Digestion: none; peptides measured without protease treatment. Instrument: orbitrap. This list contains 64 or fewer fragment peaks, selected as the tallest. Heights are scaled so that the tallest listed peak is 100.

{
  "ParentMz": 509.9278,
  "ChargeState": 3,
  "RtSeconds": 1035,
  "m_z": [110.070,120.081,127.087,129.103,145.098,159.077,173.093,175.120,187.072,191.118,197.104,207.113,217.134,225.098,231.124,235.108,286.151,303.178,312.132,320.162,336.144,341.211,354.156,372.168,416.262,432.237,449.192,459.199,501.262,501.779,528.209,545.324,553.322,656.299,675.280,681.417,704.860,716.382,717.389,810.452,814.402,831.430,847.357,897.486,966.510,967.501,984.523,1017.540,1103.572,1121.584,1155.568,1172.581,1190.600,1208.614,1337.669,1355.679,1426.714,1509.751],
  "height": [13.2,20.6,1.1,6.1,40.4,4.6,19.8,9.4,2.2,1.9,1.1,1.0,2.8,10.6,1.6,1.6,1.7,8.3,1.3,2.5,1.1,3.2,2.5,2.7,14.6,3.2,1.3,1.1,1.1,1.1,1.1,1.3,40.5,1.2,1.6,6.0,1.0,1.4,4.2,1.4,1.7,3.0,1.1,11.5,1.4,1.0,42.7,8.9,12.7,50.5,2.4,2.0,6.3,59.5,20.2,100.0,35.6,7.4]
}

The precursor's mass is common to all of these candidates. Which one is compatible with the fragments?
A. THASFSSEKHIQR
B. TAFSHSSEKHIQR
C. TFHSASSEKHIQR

Answer: B
The b and y ion matches total 11 for A, 16 for B and 11 for C.

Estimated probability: 0.99
Fragment matches: {"y1 +R": 175.120, "y2 +Q": 303.178, "y3 +I": 416.262, "y4 +H": 553.322, "y5 +K": 681.417, "y5++": 341.211, "y6 +E": 810.452, "y7 +S": 897.486, "y8 +S": 984.523, "y9 +H": 1121.584, "y10 +S": 1208.614, "y11 +F": 1355.679, "y12 +A": 1426.714, "b2 +TA": 173.093, "b3 +F": 320.162, "b8": 847.357, "y2-NH3": 286.151, "y8-H2O": 966.510, "y8-NH3": 967.501, "y9-H2O": 1103.572, "y10-H2O": 1190.600, "y11-H2O": 1337.669, "y12-H2O++": 704.860, "a2": 145.098, "int SH-CO": 197.104, "int FS-CO": 207.113, "int SH": 225.098, "int FS": 235.108, "int SHS": 312.132, "int FSH-H2O": 354.156, "int FSH": 372.168, "int FSHS": 459.199, "Imm-H": 110.070, "Imm-F": 120.081}